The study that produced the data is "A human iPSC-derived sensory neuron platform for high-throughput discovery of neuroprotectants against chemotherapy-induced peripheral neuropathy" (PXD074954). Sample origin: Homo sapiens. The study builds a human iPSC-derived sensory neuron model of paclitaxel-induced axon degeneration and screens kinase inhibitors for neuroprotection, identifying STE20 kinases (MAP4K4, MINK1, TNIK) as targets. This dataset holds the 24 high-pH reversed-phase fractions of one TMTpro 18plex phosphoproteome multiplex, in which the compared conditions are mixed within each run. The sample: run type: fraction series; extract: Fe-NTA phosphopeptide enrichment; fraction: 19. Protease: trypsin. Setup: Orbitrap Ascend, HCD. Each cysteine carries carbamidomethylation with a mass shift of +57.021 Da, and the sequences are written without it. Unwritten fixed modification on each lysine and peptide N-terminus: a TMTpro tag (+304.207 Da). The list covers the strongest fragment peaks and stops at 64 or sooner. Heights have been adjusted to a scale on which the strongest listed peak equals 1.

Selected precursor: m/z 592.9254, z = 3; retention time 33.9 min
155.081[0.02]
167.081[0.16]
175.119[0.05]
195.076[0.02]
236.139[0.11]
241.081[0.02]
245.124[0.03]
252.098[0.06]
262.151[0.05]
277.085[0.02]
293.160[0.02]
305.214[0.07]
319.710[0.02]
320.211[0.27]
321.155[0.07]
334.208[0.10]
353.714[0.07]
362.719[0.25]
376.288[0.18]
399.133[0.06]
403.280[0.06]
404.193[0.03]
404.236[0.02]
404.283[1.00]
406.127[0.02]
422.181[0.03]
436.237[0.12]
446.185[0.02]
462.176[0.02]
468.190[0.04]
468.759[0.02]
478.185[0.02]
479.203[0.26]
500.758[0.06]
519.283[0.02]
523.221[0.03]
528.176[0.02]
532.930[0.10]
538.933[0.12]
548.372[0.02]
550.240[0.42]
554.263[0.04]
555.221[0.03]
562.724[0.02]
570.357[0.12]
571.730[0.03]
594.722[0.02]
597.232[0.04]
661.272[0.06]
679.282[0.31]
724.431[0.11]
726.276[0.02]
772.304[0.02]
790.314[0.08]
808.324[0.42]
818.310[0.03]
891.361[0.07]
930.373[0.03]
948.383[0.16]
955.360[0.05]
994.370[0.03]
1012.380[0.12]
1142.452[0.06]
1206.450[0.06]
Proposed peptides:
- VPS[Phospho]PGM[Oxidation]EEAGCSR (high)
Modifications: phosphorylation on S3 and oxidation on M6; Calculated monoisotopic mass: 1775.7544 Da; Error: -0.0 ppm; Source protein: BRCA1-A complex subunit RAP80 (UIMC1, Q96RL1); Order taken from the database: P2-S3
Peak labels: 155.08: internal PG, 175.12: y1, 245.12: y2-17, 262.15: y2, 277.09: internal M[Oxidation]E, 305.21: intact tag, 376.29: a1, 404.28: b1, 406.13: internal M[Oxidation]EE, 422.18: y3, 446.19: y8-64^2, 462.18: y4-17, 478.19: y8^2, 479.20: y4, 523.22: y10-64^2, 550.24: y5, 555.22: y10^2, 570.36: b3-98, 661.27: y6-18, 679.28: y6, 724.43: b5-98, 790.31: y7-18, 808.32: y7, 891.36: y8-64, 948.38: y9-64, 955.36: y8, 994.37: y9-18, 1012.38: y9